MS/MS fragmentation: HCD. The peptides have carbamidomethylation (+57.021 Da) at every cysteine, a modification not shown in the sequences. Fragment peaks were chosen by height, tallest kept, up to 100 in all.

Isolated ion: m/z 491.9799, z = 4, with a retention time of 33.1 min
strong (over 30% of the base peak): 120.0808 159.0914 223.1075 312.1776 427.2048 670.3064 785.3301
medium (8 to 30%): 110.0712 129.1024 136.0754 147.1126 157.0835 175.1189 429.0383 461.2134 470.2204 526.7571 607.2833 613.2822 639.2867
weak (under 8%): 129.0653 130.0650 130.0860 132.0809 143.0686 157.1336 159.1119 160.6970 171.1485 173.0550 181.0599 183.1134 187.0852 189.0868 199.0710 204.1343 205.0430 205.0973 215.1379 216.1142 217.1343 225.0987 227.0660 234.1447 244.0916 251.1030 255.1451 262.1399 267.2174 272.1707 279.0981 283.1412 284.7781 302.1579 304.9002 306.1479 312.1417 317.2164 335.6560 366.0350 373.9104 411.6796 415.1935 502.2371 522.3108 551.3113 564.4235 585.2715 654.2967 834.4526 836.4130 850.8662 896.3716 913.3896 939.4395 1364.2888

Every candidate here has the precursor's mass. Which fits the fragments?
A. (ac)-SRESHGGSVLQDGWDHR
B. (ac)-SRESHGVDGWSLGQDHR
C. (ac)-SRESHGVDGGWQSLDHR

A ((ac)-SRESHGGSVLQDGWDHR).

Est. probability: 99%
Peak identities: 175.1189: y1; 312.1776: y2; 427.2048: y3; 613.2822: y4; 205.0973: y4 3+; 670.3064: y5; 335.6560: y5 2+; 785.3301: y6; 913.3896: y7; 415.1935: b3; 639.2867: b5; 939.4395: b9; 470.2204: b9 2+; 526.7571: b10 2+; 896.3716: y7-NH3; 411.6796: b8-H2O 2+; 461.2134: b9-H2O 2+; 173.0550: internal DG; 225.0987: internal SH; 244.0916: internal QD; 110.0712: immonium H; 159.0914: immonium W